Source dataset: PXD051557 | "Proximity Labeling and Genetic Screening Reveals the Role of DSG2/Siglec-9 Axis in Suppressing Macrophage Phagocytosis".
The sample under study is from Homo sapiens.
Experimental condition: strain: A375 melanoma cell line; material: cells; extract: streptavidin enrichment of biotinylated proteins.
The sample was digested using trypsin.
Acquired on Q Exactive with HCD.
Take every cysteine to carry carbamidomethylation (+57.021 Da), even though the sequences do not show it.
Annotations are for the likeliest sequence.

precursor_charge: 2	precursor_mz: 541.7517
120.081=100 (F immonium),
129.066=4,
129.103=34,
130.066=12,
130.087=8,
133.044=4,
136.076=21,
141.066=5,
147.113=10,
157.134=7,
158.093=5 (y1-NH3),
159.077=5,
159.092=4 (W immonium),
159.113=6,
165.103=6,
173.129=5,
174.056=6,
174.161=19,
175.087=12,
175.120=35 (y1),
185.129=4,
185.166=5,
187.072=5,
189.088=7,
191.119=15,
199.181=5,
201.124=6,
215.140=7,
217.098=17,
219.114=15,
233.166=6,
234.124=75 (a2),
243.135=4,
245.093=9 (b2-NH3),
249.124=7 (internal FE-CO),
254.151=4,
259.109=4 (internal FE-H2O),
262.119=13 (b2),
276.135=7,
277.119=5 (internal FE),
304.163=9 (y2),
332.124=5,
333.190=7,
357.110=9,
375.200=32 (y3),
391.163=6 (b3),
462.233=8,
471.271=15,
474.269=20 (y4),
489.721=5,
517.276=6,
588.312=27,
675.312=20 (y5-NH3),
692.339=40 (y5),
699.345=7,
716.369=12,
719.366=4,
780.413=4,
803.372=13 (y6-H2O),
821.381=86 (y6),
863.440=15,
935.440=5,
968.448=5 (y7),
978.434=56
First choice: NFEW(diox)VAER
Reliability: probable
Elemental formula: C48H67N13O16
Theoretical neutral mass: 1081.4829 Da
Precursor error: +5.5 ppm
Bond coverage: 7 of 7
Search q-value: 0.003
Organism: Homo sapiens
Neutral mass: 1081.489 Da
Order not fixed by the main ion series: none